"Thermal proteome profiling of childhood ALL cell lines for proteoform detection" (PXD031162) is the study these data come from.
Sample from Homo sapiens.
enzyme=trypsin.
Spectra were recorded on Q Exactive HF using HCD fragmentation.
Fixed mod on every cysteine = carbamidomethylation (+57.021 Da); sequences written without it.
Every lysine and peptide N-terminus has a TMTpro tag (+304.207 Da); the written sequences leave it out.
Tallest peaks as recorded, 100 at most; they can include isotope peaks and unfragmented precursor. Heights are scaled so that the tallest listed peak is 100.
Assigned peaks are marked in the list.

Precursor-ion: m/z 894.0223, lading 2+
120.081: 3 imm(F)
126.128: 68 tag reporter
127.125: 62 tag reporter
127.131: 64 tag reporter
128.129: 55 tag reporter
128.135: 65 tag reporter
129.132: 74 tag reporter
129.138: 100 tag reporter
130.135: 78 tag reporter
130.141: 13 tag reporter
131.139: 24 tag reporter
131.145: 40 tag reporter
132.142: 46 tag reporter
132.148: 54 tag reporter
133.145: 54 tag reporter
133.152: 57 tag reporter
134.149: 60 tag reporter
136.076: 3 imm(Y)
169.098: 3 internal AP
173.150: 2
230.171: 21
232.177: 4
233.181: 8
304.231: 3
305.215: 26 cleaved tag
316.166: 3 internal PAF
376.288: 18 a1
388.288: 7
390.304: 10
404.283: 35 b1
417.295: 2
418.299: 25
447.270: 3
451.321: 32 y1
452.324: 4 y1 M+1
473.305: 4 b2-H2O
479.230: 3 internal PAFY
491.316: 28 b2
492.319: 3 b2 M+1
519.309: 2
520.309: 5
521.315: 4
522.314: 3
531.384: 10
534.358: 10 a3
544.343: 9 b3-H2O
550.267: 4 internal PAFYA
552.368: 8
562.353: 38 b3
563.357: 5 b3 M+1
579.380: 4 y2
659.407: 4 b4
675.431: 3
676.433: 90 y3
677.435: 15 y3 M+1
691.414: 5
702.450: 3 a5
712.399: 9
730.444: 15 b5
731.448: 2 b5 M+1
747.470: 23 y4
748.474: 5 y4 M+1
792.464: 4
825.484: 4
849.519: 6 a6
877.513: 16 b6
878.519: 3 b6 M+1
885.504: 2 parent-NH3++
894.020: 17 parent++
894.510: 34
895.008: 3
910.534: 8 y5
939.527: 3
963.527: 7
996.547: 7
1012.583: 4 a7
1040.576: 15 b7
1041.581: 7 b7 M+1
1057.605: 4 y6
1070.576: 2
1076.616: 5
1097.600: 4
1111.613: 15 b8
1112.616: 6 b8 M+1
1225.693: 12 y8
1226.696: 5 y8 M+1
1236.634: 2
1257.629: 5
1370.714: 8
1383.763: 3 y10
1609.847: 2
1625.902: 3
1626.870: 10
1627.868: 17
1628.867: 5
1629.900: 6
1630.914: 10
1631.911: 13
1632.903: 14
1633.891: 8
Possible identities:
1) VSAPAFYAPQK 99%
Modifications: only the fixed ones
Chemical formula: C72[13C]14H133N15[15N]4O21
Theoretical neutral mass: 1786.0275 Da
Mass error: +1.5 ppm
Bond coverage: 10 of 10
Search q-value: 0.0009
Source protein: Zyxin (ZYX, Q15942)
Location: 14-24
Peptide ends: one end was not made by the enzyme
Order taken from the database: none